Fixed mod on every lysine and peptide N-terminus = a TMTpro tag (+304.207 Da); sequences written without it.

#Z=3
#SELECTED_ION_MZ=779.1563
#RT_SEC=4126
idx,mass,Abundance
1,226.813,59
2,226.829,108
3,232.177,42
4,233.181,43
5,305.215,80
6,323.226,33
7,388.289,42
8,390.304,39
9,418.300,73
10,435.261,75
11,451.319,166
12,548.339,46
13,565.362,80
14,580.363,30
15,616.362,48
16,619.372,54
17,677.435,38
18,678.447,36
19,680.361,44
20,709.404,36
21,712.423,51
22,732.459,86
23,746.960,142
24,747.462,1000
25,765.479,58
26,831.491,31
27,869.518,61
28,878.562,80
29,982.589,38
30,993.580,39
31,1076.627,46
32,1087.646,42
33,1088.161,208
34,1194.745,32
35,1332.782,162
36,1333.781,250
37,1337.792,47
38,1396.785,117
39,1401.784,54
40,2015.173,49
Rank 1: TAAALHILVKEEK
Posterior probability: 99%
Elemental formula: C88[13C]21H186N20[15N]6O28; Bonds covered: 9 of 12; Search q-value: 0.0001
Matched peaks:
* 305.22 = intact tag
* 435.26 = b6++
* 451.32 = y1
* 548.34 = b3
* 580.36 = y2
* 619.37 = b4
* 677.44 = y6++
* 709.40 = y3
* 732.46 = b5
* 869.52 = b6
* 878.56 = b11++
* 982.59 = b7
* 1194.75 = b9

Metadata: Digestion: trypsin. The mass spectrometer was Orbitrap Fusion Lumos.